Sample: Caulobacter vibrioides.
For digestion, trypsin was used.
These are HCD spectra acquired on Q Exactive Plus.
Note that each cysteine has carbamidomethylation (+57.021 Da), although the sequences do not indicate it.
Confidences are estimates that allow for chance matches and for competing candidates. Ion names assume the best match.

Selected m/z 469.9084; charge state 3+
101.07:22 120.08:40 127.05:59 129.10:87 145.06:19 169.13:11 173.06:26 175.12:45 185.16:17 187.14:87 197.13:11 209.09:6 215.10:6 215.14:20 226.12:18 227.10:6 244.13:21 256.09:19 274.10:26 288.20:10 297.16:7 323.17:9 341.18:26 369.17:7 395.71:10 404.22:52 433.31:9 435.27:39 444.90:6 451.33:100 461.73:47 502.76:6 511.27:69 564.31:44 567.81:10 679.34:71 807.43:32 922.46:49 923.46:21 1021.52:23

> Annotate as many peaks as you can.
{"immonium F": 120.08, "a2+": 145.06, "b2+": 173.06, "y1+": 175.12, "TI-CO internal": 187.14, "TI-H2O internal": 197.13, "VD internal": 215.10, "TI internal": 215.14, "DK internal": 244.13, "b3-H2O+": 256.09, "b3+": 274.10, "y2+": 288.20, "b4-H2O+": 369.17, "y6-NH3++": 395.71, "y6++": 404.22, "y3+": 435.27, "y7++": 461.73, "y8-NH3++": 502.76, "y8++": 511.27, "y4+": 564.31, "y9++": 567.81, "y5+": 679.34, "y6+": 807.43, "y7+": 922.46, "y8+": 1021.52}

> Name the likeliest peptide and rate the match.
GDTIVDKDEFIR
Reliability: 99%

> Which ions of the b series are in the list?
b2 and b3.

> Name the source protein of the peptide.
Acetyl-CoA acetyltransferase (CCNA_00544, A0A0H3C5Q0), residues 208 to 219.

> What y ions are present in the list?
y1, y2, y3, y4, y5, y6, y7, y8 and y9.